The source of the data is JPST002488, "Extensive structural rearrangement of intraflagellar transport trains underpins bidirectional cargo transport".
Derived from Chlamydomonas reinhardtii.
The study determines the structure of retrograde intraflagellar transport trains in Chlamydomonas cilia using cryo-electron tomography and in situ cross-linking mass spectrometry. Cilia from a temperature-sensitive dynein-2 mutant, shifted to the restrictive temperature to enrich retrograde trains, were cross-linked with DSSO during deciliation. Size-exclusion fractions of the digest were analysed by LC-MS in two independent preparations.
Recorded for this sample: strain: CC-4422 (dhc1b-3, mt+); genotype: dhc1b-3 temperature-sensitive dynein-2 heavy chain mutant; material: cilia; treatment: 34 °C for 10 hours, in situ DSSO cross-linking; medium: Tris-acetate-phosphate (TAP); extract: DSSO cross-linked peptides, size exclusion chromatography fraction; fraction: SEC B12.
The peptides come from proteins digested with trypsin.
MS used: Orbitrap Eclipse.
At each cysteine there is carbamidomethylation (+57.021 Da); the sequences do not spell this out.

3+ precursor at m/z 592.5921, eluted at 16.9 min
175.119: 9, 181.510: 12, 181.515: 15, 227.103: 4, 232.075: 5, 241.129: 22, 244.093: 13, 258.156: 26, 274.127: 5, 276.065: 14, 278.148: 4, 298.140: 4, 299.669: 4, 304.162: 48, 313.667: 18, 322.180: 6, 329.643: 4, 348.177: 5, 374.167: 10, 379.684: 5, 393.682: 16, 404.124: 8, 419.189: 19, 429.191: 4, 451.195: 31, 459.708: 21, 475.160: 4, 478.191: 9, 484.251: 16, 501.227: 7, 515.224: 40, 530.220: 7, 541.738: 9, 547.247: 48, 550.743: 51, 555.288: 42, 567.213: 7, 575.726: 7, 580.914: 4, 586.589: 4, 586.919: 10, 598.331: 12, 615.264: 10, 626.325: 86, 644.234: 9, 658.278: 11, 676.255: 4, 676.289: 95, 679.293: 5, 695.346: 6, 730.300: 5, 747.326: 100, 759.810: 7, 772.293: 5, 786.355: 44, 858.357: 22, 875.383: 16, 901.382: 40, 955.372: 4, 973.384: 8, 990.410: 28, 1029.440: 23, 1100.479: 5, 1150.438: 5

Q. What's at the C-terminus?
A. Residue: arginine (R).

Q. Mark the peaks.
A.
- y1 +R, 175.119
- y2 +E, 304.162
- y3 +D, 419.189
- y4 +Q, 547.247
- y4++, 274.127
- y5 +E, 676.289
- y6 +A, 747.326
- y6++, 374.167
- y7 +Q, 875.383
- y8 +D, 990.410
- y9 +C, 1150.438
- y9++, 575.726
- y13++, 759.810
- b2 +TR, 258.156
- b4 +PE, 484.251
- b5 +A, 555.288
- b5++, 278.148
- b6 +A, 626.325
- b6++, 313.667
- b7 +C, 786.355
- b7++, 393.682
- b8 +D, 901.382
- b8++, 451.195
- b9 +Q, 1029.440
- b9++, 515.224
- b10 +A, 1100.479
- b10++, 550.743
- b11++ +E, 615.264
- b12++ +Q, 679.293
- y4-NH3, 530.220
- y5-H2O, 658.278
- y5-H2O++, 329.643
- y6-NH3, 730.300
- y7-NH3, 858.357
- y7-H2O++, 429.191
- y8-NH3, 973.384
- y9-NH3++, 567.213
- b2-NH3, 241.129
- b10-H2O++, 541.738
- a6, 598.331
- prec-H2O+++, 586.589
- prec-NH3+++, 586.919
- int. PE, 227.103
- int. AC, 232.075
- int. DQ, 244.093
- int. CD, 276.065
- int. PEA, 298.140
- int. CDQ, 404.124
- int. ACDQ, 475.160
- int. PEAACD, 644.234

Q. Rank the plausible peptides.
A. {"TRPEAACDQAEQDER": "secure, 99%"}

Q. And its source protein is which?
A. Uncharacterized protein (CHLRE_16g692100v5, A0A2K3CSI9), residues 290 to 304.

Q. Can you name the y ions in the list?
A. y1, y2, y3, y4, y5, y6, y7, y8, y9 and y13.

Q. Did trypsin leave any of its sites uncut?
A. Zero.